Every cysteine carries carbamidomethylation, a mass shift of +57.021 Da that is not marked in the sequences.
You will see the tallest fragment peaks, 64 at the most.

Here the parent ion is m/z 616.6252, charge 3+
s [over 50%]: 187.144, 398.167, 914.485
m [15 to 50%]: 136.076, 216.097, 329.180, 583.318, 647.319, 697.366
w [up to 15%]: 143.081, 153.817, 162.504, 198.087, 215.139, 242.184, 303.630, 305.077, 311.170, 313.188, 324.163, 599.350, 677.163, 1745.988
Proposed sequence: NTLYPANDPTNPDLM(ox)R [tentative, 60%]
Annotated peaks: 136.076 [immonium Y]; 198.087 [b2-H2O]; 216.097 [b2]; 311.170 [b3-H2O]; 324.163 [y5++]; 329.180 [b3]; 398.167 [internal PAND]; 583.318 [y5-CH4SO]; 647.319 [y5]; 697.366 [y6-CH4SO]

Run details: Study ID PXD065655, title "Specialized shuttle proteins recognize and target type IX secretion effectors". Taxonomy: Flavobacterium johnsoniae. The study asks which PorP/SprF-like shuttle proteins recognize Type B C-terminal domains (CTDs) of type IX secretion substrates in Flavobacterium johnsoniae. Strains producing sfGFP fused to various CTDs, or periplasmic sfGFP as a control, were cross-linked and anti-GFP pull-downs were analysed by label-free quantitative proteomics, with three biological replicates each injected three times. Recorded for this sample: strain: CJ1827 (streptomycin-resistant derivative of ATCC 17061); material: cell lysate; medium: Casitone Yeast Extract (CYE); extract: anti-GFP co-immunoprecipitation after DSSO cross-linking. For digestion, trypsin was used. Which instrument? Q Exactive Plus. The software merged each recognised isotope cluster into one peak at charge 1.